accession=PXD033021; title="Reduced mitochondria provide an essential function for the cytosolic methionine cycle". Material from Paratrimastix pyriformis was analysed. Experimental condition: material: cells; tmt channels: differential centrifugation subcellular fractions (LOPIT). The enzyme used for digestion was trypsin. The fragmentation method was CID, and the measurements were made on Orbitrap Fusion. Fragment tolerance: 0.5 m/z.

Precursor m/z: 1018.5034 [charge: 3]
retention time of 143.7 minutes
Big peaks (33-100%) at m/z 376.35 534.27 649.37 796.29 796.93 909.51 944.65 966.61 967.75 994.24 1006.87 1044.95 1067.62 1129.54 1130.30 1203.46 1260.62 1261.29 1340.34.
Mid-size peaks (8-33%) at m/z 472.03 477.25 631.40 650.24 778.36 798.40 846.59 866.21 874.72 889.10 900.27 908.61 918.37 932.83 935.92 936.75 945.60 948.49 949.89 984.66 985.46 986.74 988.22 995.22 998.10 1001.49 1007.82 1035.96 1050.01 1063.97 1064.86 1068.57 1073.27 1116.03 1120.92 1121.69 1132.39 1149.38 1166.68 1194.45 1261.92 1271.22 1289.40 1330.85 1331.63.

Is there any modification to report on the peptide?
Yes (carbamidomethylation on C1, carbamidomethylation on C6 and a TMT 6/10/11-plex tag on K26).

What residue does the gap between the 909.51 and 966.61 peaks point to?
It works out to 57.10, which fits glycine (G) (residue mass 57.02).

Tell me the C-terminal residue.
Lysine, symbol K.

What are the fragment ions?
- 376.35: y1+ +K[+229.1629]
- 477.25: y2+ +T
- 534.27: y3+ +G
- 649.37: y4+ +D
- 796.29: y5+ +F
- 909.51: y6+ +L
- 966.61: y7+ +G
- 1067.62: y8+ +T
- 1166.68: y9+ +V
- 944.65: b17++
- 994.24: b18++ +V
- 1044.95: b19++ +T
- 1073.27: b20++ +G
- 1129.54: b21++ +L
- 1203.46: b22++ +F
- 1260.62: b23++ +D
- 1289.40: b24++ +G
- 631.40: y4-H2O+
- 948.49: y7-H2O+
- 1330.85: b25-H2O++
- 650.24: y4+ isotope
- 967.75: y7+ isotope

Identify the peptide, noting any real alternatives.
C[+57.0215]HVVPC[+57.0215]DVTNYTALDAAVTGLFDGTK[+229.1629]
Est. probability: 99%
Lower-ranked matches: none

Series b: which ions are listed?
b17, b18, b19, b20, b21, b22, b23 and b24.

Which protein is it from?
3-ketodihydrosphingosine reductase (PAPYR_7502, A0ABQ8UCV7), residues 206 to 231.

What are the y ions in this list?
y1, y2, y3, y4, y5, y6, y7, y8 and y9.